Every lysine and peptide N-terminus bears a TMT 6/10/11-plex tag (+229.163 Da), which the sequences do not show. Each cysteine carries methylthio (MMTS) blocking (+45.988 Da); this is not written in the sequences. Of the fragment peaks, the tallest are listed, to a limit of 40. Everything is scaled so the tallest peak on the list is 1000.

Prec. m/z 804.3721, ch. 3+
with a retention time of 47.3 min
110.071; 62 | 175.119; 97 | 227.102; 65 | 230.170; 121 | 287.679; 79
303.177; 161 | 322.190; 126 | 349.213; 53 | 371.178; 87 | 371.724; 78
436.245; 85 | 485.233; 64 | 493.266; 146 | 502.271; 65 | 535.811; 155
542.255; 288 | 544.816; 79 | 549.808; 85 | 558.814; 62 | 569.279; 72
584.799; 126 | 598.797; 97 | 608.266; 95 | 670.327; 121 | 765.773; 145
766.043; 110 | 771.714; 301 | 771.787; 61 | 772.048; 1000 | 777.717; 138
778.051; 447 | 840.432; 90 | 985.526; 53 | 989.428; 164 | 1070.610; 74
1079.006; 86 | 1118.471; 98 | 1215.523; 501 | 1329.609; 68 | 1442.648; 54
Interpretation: STRS[Phospho]VENLPECGITHEQR
Reliability: 75%
Lower-ranked matches: S[Phospho]TRSVENLPECGITHEQR (confidence 20%)
These differ only in where the modification sits.
Species: Mus musculus
Neutral mass: 2410.094 Da
Assignments, assuming the first: {"imm(H)": 110.071, "y1": 175.119, "PE internal": 227.102, "whole tag": 230.170, "b3(2+)": 287.679, "y2": 303.177, "b4-H3PO4(2+)": 322.190, "b4(2+)": 371.178, "b5-H3PO4(2+)": 371.724, "b6-H3PO4(2+)": 436.245, "b6(2+)": 485.233, "b7-H3PO4(2+)": 493.266, "b7(2+)": 542.255, "b8-H3PO4(2+)": 549.808, "y4": 569.279, "b8(2+)": 598.797, "y10(2+)": 608.266, "y5": 670.327, "parent-H3PO4(3+)": 771.714, "b7-H3PO4": 985.526, "y8": 989.428, "y9": 1118.471, "y10": 1215.523, "y12": 1442.648}

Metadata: The sample under study is from Mus musculus. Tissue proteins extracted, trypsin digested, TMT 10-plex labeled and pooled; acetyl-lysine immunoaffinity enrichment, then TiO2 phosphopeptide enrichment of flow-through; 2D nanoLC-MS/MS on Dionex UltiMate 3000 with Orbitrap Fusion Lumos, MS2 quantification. Recorded for this sample: strain: C57BL/6J; material: quadriceps muscle; extract: TiO2 phosphopeptide enrichment (acetyl-lysine flow-through); sex: female; mixed groups: young, aged, aged + Corylin, pooled reference. Digestion protease: trypsin. For these measurements the instrument was Orbitrap Fusion Lumos.